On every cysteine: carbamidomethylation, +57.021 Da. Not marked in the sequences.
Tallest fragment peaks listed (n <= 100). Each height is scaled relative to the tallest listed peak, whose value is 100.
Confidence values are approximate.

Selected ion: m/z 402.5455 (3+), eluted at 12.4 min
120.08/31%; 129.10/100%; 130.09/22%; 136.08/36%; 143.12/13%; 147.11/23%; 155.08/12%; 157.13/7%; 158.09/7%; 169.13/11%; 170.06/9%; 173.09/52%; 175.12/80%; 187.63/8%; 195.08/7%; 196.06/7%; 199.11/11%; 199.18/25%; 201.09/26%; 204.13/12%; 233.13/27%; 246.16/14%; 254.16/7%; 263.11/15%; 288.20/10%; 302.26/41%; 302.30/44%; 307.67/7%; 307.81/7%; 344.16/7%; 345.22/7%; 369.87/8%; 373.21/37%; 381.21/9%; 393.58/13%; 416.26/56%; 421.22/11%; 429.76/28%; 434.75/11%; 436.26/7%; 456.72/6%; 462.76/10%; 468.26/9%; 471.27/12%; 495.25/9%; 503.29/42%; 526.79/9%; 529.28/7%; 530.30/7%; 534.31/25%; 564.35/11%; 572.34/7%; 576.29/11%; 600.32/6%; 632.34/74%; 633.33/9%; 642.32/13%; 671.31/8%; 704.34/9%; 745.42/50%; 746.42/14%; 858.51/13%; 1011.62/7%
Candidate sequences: {"AEM(ox)LLEEAKR": "99%"}
Intensity explained: 35%
Residues the ladder does not order: A1-E2, A8-K9
Marked peaks:
158.09 y1-NH3+
173.09 a2+
175.12 y1+
187.63 y3++
201.09 b2+
307.67 y5-H2O++
373.21 y6++
381.21 precursor-CH4SO+++
429.76 y7++
503.29 y4+
632.34 y5+
745.42 y6+
858.51 y7+

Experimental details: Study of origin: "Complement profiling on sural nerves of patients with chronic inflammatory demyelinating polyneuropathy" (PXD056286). The sample was sourced from Homo sapiens. Sample details: material: sural nerve. Enzyme used for proteolysis: trypsin. Acquisition: HCD on Q Exactive HF.